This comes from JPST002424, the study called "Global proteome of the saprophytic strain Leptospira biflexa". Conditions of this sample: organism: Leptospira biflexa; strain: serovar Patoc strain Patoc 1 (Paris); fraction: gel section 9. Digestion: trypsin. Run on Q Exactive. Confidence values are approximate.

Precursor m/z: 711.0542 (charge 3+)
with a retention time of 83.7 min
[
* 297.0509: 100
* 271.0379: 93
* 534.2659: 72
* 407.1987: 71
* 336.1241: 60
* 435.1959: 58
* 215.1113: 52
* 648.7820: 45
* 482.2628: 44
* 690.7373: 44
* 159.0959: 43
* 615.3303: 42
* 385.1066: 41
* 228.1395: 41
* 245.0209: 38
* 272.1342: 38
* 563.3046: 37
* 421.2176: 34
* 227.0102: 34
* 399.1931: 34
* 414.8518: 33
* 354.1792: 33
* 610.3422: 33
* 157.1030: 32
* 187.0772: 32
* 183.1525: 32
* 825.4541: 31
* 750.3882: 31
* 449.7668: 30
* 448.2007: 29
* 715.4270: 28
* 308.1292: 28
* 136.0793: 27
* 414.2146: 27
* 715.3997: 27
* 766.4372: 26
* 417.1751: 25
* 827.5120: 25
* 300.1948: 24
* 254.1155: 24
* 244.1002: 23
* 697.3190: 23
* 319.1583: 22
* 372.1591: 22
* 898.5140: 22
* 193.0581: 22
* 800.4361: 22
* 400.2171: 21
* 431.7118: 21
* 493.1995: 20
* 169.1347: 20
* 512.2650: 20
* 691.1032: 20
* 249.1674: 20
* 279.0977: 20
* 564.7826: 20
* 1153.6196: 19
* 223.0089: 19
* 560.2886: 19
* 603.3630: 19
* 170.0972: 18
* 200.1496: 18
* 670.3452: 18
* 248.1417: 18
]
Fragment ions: y11++ 563.3046, b2 +VG 157.1030, b3 +D 272.1342, b4 +Y 435.1959, b5 +V 534.2659, y3-NH3 300.1948, b3-H2O 254.1155, b4-H2O 417.1751, b6-H2O 615.3303, a4 407.1987, Y immonium 136.0793
Peptide candidates:
1) VGDYVVYPIHGVGEVTEVAK | very likely, 90%
Modified residues: none
Calculated monoisotopic mass: 2130.0997 Da
Bonds covered: 5 of 19
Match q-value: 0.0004